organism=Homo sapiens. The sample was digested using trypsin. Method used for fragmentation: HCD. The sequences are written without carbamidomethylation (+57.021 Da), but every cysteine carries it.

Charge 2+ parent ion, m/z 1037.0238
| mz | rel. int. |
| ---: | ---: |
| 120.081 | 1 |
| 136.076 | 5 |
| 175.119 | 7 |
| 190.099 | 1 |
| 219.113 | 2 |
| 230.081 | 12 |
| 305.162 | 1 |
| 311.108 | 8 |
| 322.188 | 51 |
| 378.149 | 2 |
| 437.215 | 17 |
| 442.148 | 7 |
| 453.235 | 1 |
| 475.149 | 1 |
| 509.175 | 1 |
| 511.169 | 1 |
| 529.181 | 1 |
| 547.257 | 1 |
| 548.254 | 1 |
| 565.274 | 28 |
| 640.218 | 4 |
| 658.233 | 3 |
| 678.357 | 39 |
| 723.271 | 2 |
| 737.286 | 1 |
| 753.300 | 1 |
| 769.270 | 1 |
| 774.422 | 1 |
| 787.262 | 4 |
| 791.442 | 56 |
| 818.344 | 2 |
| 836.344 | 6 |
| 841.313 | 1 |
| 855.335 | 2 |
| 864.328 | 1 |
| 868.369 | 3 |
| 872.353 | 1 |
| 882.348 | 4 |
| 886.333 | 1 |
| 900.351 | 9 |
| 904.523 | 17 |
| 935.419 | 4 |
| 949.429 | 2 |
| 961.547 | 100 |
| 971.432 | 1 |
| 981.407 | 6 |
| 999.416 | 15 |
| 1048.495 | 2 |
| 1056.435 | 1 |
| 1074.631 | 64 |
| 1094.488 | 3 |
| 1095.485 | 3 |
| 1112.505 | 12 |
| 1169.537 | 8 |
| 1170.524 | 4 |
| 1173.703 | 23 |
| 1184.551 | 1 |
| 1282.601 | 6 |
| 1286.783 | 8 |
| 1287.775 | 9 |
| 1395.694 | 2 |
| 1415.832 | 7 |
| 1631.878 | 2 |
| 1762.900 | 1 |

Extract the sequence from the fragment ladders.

For precursor m/z 1037.0238 and charge 2+: neutral mass 2072.033 Da.

y-ion ladder, read starting at the C-terminus, from H2O plus a proton (19.018):
y1 175.119: +156.101 = R
y2 322.188: +147.069 = F
y3 437.215: +115.027 = D
y4 565.274: +128.059 = Q
y5 678.357: +113.083 = L/I
y6 791.442: +113.085 = L/I
y7 904.523: +113.081 = L/I
y8 961.547: +57.024 = G
y9 1074.631: +113.084 = L/I
y10 1173.703: +99.072 = V
y11 1286.783: +113.080 = L/I
y12 1415.832: +129.049 = E
Going from the last y ion to the whole peptide (MH+): 657.21 = an unassigned stretch

Reading the b ions from the N-terminus, with a proton (1.007) as the start:
b2 311.108: +310.101 = possibly M(+15.99) + Y (order not shown)
b3 442.148: +131.040 = M
b4 529.181: +87.033 = S
b6 787.262: +258.081 = maybe E + E
b7 900.351: +113.089 = L/I
b8 999.416: +99.065 = V
b9 1112.505: +113.089 = L/I
b10 1169.537: +57.032 = G
b12 1395.694: +226.157 = maybe L/I + L/I

The complement of y 1415.832 lies 129.03 from b 529.181: E

These steps get as far as <gap 310.101>MSEELVLGLLLQDFR, leaving the gaps open. Each L may be isoleucine.

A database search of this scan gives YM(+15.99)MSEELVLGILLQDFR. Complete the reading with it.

The gap of 310.101 is YM(+15.99), calculated 310.099.
Whole peptide: calculated 2072.032 Da, measured 2072.033.

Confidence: fairly high, 90%
Other candidates: YMM(+15.99)SEELVLGILLQDFR (very low, 5%)
Peaks accounted for, assuming the first: {"175.119": "y1", "322.188": "y2", "437.215": "y3", "565.274": "y4", "678.357": "y5", "791.442": "y6", "904.523": "y7", "961.547": "y8", "1074.631": "y9", "1173.703": "y10", "1286.783": "y11", "1415.832": "y12", "311.108": "b2", "442.148": "b3", "529.181": "b4", "787.262": "b6", "900.351": "b7", "999.416": "b8", "1112.505": "b9", "1169.537": "b10", "1282.601": "b11", "1395.694": "b12", "305.162": "y2-NH3", "547.257": "y4-H2O", "548.254": "y4-NH3", "774.422": "y6-NH3", "378.149": "b3-CH4SO", "511.169": "b4-H2O", "640.218": "b5-H2O", "723.271": "b6-CH4SO", "882.348": "b7-H2O", "935.419": "b8-CH4SO", "981.407": "b8-H2O", "1094.488": "b9-H2O", "872.353": "a7", "120.081": "Imm-F", "136.076": "Imm-Y", "1095.485": "b9-H2O+i"}